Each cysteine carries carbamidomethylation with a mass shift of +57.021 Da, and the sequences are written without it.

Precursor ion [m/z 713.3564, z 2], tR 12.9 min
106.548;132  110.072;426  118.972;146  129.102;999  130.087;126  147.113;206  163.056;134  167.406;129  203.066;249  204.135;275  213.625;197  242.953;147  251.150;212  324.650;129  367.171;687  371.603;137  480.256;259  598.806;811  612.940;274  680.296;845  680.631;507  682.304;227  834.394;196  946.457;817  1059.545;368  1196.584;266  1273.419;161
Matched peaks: {"y1": 147.113, "y8": 946.457, "y9": 1059.545, "y10": 1196.584, "y10^2": 598.806, "b3": 367.171, "b4": 480.256, "y1-H2O": 129.102, "y1-NH3": 130.087, "internal-HI": 251.150, "imm(H)": 110.072}
Suggested sequence: TQHIGNQEENKK [fairly confident, 90%]
Modified residues: none | Formula: C58H96N20O22 | Explained intensity: 57% | Bond coverage: 4 of 11 | Neutral mass: 1424.698 Da | Stretches of unproven order: T1-Q2, G5-K11

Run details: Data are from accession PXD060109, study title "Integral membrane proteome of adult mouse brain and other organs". Species sampled: Mus musculus. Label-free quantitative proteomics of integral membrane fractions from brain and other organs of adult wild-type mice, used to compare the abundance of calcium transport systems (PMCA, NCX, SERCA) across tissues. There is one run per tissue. Experimental condition: genotype: wild type; material: spleen; extract: integral membrane fraction (carbonate-extracted); time: adult. Cleavage enzyme: trypsin.